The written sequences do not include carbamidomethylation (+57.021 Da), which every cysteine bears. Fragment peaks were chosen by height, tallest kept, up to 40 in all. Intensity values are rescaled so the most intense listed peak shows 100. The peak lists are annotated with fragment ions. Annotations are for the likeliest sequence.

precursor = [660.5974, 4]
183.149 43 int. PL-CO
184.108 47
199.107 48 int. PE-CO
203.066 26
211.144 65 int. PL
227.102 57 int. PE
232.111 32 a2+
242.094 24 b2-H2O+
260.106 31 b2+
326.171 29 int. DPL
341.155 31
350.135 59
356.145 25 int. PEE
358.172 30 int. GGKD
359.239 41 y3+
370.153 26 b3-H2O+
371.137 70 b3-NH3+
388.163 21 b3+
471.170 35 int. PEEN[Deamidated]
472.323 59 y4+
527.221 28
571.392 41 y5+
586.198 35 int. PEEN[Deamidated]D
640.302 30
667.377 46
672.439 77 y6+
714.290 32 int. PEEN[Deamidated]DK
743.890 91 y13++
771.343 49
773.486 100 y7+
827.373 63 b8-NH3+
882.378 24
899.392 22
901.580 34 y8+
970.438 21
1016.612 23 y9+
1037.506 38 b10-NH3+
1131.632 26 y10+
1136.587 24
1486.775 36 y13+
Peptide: QMQVGGKDPLVPEEN[Deamidated]DKTTVIALR
Assignment confidence: 0.90
PTMs: deamidation on N15 | Calculated mass: 2638.3636 Da | Error: -1.2 ppm | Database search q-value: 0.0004 | Order taken from the database: Q1-M2, V4-V11, P12-E14, A22-R24

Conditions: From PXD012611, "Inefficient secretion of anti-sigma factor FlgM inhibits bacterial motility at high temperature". Derived from Escherichia coli. The digest was prepared with trypsin. Spectra were acquired on Q Exactive.